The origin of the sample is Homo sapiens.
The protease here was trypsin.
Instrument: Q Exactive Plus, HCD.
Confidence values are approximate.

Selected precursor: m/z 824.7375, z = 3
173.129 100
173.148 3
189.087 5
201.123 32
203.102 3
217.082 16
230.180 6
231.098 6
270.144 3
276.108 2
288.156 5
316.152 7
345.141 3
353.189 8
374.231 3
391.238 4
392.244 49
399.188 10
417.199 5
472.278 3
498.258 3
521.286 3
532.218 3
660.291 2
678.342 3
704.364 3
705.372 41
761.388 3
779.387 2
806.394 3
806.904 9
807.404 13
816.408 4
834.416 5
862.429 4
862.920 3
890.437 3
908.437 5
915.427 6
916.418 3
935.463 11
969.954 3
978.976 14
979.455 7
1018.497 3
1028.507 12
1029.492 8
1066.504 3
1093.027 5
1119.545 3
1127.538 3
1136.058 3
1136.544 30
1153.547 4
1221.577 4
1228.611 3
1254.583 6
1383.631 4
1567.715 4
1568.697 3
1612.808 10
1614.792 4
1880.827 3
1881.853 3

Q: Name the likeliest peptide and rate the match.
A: TVSEVSEQPK[Label:2H(4)]ETSMTEPSEPGSK[Label:2H(4)] - 99%

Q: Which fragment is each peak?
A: 173.129 a2; 189.087 internal TS; 201.123 b2; 203.102 internal ET-CO; 217.082 internal SE; 230.180 internal PK[Label:2H(4)]; 231.098 internal ET; 270.144 b3-H2O; 288.156 b3; 316.152 internal VSE; 345.141 internal SEQ; 353.189 y7 2+; 374.231 y4-H2O; 392.244 y4; 399.188 b4-H2O; 417.199 b4; 498.258 b5-H2O; 521.286 y5; 678.342 internal PK[Label:2H(4)]ETSM; 705.372 y7; 806.904 y15 2+; 807.404 y15 2+ M+1; 816.408 y8-H2O; 834.416 y8; 862.429 y16-NH3 2+; 935.463 y9; 978.976 y18 2+; 1028.507 y19 2+; 1066.504 y10; 1093.027 y20 2+; 1127.538 y21-H2O 2+; 1136.544 y21 2+; 1153.547 y11; 1254.583 y12; 1383.631 y13; 1612.808 y15

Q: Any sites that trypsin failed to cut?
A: Missed cleavages: none.

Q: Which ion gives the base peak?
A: The signal at m/z 173.129 corresponds to a2, namely the first 2 residues (TV), charge 1+, minus CO.

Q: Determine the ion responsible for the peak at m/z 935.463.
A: The m/z 935.463 peak is y9, meaning the last 9 residues (TEPSEPGSK), charge 1+.